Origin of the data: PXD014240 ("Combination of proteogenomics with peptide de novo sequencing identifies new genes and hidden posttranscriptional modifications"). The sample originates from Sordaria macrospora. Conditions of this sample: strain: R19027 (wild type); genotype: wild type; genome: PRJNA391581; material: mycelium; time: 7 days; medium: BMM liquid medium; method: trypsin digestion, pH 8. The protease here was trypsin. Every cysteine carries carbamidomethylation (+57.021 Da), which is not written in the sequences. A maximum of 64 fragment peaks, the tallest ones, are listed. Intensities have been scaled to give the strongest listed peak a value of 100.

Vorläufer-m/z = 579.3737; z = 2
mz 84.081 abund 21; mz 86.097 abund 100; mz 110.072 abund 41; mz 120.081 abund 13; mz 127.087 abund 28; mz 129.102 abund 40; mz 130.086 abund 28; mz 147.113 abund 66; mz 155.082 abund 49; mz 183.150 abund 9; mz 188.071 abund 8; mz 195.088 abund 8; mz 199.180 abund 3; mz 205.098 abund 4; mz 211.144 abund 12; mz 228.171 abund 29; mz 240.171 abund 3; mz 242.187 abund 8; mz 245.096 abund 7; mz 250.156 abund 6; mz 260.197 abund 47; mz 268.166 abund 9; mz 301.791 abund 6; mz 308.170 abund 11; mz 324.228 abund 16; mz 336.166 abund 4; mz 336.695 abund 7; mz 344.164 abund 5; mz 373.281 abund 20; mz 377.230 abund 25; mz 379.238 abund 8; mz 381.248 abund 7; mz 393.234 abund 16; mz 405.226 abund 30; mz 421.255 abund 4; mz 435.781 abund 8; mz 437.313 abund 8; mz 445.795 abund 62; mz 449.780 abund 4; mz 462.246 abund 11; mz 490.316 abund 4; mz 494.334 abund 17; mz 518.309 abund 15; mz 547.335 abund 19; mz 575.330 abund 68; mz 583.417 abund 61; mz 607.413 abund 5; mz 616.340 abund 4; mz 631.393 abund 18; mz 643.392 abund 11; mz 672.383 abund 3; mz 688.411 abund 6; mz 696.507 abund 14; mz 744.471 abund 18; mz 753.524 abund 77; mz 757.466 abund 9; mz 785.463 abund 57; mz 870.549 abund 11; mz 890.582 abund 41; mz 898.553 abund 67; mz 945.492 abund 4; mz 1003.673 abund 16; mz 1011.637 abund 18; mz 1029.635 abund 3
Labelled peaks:
| m/z | ion |
|---|---|
| 147.113 | y1 |
| 260.197 | y2 |
| 373.281 | y3 |
| 583.417 | y5 |
| 696.507 | y6 |
| 753.524 | y7 |
| 890.582 | y8 |
| 445.795 | y8^2 |
| 1003.673 | y9 |
| 155.082 | b2 |
| 268.166 | b3 |
| 405.226 | b4 |
| 462.246 | b5 |
| 575.330 | b6 |
| 672.383 | b7 |
| 336.695 | b7^2 |
| 785.463 | b8 |
| 393.234 | b8^2 |
| 898.553 | b9 |
| 449.780 | b9^2 |
| 1011.637 | b10 |
| 129.102 | y1-H2O |
| 130.086 | y1-NH3 |
| 242.187 | y2-H2O |
| 250.156 | b3-H2O |
| 127.087 | a2 |
| 240.171 | a3 |
| 377.230 | a4 |
| 547.335 | a6 |
| 183.150 | PL-CO internal |
| 195.088 | HG internal |
| 211.144 | PL internal |
| 308.170 | LHG internal |
| 324.228 | IPI internal |
| 381.248 | GIPI internal |
| 421.255 | LHGI internal |
| 437.313 | IPIL internal |
| 518.309 | PLHGI internal |
| 84.081 | K-NH3 immonium |
| 86.097 | L/I immonium |
| 110.072 | H immonium |
Ranking:
1. GPLHGIPILLK (very high)
Chemical formula: C56H96N14O12
Monoisotopic mass: 1156.7332 Da
Explained intensity: 85%
Cleavages seen: 9 of 10
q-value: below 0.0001
Protein match: Amidase domain-containing protein (SMACR_00502, A0A8S9A442)
Location: 109-119
Taxon: Sordaria macrospora
Residues whose order the peaks leave open: G1-P2